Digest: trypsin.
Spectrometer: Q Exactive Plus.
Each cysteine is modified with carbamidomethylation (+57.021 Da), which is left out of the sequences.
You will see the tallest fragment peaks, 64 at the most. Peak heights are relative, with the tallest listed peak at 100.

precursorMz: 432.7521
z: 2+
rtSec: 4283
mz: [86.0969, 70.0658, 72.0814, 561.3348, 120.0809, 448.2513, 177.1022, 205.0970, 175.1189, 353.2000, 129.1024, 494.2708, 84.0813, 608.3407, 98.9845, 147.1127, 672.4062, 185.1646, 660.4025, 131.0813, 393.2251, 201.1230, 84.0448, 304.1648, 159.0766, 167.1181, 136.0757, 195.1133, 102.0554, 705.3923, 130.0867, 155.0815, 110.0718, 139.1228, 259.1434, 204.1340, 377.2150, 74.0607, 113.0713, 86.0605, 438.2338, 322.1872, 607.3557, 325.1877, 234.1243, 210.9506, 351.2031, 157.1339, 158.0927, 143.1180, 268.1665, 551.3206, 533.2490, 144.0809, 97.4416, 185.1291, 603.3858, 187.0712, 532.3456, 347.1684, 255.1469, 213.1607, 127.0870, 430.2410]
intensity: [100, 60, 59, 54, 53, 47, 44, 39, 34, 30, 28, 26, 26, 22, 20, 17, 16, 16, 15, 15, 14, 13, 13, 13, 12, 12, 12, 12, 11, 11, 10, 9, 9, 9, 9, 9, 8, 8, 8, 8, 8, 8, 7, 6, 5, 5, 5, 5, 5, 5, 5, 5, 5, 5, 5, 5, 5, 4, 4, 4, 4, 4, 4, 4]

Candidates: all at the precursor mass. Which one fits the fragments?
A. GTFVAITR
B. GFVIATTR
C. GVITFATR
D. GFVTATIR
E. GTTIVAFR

B; GFVIATTR.

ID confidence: confident
Annotated peaks:
mz,ion
72.0814,imm V
74.0607,imm T
86.0969,imm L/I
120.0809,imm F
157.1339,int(IA-28)
158.0927,y1-17
175.1189,y1
177.1022,a2
185.1291,int(IA)
185.1646,int(VI-28)
205.0970,b2
213.1607,int(VI)
259.1434,y2-17
304.1648,b3
377.2150,y3
430.2410,y4-18
448.2513,y4
561.3348,y5
660.4025,y6